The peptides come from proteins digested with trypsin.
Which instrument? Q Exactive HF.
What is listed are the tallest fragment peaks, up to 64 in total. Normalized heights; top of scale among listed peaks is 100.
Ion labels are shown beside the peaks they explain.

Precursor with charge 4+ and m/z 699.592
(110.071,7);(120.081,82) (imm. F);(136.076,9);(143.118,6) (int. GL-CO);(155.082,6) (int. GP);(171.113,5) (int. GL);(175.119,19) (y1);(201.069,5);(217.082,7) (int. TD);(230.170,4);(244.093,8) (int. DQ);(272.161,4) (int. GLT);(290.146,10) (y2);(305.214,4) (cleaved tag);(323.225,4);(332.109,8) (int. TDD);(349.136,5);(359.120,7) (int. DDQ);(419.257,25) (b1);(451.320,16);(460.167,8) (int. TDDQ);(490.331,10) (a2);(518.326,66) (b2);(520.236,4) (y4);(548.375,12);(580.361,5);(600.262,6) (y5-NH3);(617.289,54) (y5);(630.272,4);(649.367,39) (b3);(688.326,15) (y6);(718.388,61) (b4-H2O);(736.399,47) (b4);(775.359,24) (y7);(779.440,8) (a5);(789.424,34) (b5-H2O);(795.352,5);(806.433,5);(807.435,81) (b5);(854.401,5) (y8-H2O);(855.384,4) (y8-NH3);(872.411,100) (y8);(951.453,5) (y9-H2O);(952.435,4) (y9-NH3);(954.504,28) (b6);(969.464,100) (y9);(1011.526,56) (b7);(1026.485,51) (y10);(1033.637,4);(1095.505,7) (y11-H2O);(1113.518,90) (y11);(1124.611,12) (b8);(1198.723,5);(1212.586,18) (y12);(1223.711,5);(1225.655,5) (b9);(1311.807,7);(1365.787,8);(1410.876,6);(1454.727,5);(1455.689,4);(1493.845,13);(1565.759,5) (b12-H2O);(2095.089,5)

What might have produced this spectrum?
  [+304.2071]-NVMSAFGLTDDQVSGPPSAPTEDR (confident)

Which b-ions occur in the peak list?
b1, b2, b3, b4, b5, b6, b7, b8 and b9.

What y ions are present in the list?
y1, y2, y4, y5, y6, y7, y8, y9, y10, y11 and y12.